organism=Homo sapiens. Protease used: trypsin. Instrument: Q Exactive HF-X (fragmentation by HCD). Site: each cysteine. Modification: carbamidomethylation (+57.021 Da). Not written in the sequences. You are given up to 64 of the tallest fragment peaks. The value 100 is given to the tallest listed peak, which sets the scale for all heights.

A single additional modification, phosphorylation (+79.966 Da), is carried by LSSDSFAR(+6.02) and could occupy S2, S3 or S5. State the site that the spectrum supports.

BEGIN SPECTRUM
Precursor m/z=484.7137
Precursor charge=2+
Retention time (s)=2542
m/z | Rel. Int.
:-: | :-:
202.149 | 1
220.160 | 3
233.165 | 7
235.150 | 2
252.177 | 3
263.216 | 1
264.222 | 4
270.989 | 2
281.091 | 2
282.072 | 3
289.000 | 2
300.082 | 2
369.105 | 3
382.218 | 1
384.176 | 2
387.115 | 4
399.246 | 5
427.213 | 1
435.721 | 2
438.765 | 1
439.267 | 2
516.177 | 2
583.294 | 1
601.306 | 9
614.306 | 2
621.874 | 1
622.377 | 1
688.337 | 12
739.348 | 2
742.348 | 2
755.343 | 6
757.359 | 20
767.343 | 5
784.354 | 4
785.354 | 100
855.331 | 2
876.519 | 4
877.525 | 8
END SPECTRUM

Position of the modification: S2. Written out: LS(+79.97)SDSFAR(+6.02). Fits S2, not S3: b2 at 281.091 and y6 at 688.337. The assignment to S2 agrees with b2 at 281.091, y5 at 601.306 and y6 at 688.337, while the assignment to S5 does not.

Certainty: confident, 99%
Annotated peaks: 235.150: y2-17 | 252.177: y2 | 281.091: b2 | 382.218: y3-17 | 399.246: y3 | 435.721: parent-98^2 | 583.294: y5-18 | 601.306: y5 | 688.337: y6 | 757.359: y7-98 | 855.331: y7